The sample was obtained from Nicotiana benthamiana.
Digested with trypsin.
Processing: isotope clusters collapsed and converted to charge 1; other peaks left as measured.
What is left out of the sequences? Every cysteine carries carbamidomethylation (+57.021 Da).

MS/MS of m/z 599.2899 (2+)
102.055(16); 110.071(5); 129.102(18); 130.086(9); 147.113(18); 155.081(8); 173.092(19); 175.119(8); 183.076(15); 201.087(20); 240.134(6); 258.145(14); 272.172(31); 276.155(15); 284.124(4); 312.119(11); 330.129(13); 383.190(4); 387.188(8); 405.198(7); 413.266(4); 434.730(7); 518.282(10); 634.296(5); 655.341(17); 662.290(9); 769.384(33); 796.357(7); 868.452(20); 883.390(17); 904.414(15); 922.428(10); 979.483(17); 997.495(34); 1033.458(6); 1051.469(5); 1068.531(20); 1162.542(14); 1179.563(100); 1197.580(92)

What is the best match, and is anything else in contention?
EAEVNHIEEK
How sure: 99%

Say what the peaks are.
- y1, 147.113
- y2, 276.155
- y3, 405.198
- y4, 518.282
- y5, 655.341
- y6, 769.384
- y7, 868.452
- y7²⁺, 434.730
- y8, 997.495
- y9, 1068.531
- b2, 201.087
- b3, 330.129
- b8, 922.428
- b9, 1051.469
- y1-H2O, 129.102
- y1-NH3, 130.086
- y2-H2O, 258.145
- y3-H2O, 387.188
- y8-H2O, 979.483
- b2-H2O, 183.076
- b3-H2O, 312.119
- b6-H2O, 662.290
- b8-H2O, 904.414
- b9-H2O, 1033.458
- a1, 102.055
- a2, 173.092
- precursor, 1197.580
- H immonium, 110.071

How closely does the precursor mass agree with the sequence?
Using the theoretical m/z of 599.2909, one obtains an error of -1.7 ppm.